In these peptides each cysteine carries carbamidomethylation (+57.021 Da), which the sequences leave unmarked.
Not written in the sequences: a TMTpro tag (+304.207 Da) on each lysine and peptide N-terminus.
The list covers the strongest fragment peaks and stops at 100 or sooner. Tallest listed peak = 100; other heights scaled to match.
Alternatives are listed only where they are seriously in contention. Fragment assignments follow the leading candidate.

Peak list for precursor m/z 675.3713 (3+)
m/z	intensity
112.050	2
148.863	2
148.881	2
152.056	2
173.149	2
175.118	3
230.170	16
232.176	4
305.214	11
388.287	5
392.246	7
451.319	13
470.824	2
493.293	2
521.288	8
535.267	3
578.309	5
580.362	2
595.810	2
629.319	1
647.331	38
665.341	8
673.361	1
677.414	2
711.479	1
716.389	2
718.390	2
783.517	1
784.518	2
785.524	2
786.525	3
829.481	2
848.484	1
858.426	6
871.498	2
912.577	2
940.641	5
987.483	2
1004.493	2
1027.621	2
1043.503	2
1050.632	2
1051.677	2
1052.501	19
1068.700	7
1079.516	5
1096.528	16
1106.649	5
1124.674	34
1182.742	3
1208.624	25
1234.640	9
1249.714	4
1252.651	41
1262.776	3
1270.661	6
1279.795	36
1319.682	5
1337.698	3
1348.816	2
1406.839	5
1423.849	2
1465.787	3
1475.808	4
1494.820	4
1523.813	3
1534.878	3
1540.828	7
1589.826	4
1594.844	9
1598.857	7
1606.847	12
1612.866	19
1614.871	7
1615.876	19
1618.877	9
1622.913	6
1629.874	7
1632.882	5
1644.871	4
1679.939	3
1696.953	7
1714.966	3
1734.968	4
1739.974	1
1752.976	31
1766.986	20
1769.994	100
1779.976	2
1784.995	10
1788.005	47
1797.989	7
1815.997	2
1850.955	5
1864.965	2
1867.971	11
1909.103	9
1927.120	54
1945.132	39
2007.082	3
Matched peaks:
305.214 tag ion
392.246 b1
451.319 y1
470.824 y3++
493.293 a2
521.288 b2
578.309 b3
647.331 b4-H3PO4
858.426 b6-H3PO4
940.641 y3
1043.503 b8-H3PO4
1051.677 y4-NH3
1068.700 y4
1182.742 y5
1262.776 y6-NH3
1279.795 y6
1348.816 y7-H3PO4
1475.808 b9-H3PO4
1534.878 y9-H3PO4
Putative IDs:
#1 SEGS(+79.97)PNQGKK (confident, 99%)
Modifications: phosphorylation on S4
Calculated monoisotopic mass: 2023.0921 Da
Precursor error: -0.0 ppm
Cleavages seen: 8 of 9
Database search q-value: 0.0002
Species: Mus musculus
Order taken from the database: G8-K9

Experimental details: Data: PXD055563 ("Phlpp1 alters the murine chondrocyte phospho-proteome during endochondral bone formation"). Sample from Mus musculus. Experimental condition: material: chondrocytes; extract: phosphopeptide enriched (Fe-NTA); fraction: 01. Proteolysis: trypsin. For these measurements the instrument was Orbitrap Fusion Lumos.